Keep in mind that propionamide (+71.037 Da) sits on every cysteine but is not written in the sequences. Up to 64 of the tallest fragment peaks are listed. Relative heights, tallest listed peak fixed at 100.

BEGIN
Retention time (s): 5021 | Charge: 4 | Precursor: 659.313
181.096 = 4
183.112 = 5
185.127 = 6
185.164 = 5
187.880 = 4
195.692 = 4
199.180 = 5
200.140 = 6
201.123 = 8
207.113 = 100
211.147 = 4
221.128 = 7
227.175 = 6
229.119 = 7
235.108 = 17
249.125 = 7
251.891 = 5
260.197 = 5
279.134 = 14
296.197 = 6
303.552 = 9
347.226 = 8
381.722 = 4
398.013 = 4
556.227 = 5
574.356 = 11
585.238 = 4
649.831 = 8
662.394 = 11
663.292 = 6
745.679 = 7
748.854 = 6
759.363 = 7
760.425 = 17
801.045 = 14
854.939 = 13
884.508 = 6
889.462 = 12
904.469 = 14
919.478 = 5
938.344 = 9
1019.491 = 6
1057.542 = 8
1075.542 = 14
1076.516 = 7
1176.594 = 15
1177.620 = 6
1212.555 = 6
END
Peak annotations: 183.112 [int(LS-H2O)], 201.123 [int(LS)], 207.113 [a2], 235.108 [b2], 260.197 [y2], 347.226 [y3], 574.356 [y5], 760.425 [y6], 889.462 [y7], 1057.542 [y8-H2O], 1075.542 [y8], 1076.516 [y17 2+], 1176.594 [y9]
Putative peptide: SFFTDDDKHDHLTWEWNLSIK (confidence 0.90)
Mods: none; Chemical formula: C121H168N30O37; Cleavages seen: 9 of 20; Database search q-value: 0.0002; Neutral mass: 2633.223 Da; Order not shown by the fragments: S1-F2, F3-T4, D5-L12, N17-L18, I20-K21

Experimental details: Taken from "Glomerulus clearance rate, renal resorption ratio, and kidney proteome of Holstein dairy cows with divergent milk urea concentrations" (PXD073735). Sample origin: Bos taurus. Sample conditions: strain: German Holstein; material: kidney cortex and medulla; medium: total mixed ration, 15% crude protein. The proteins had been digested by trypsin. Instrument | Q Exactive HF.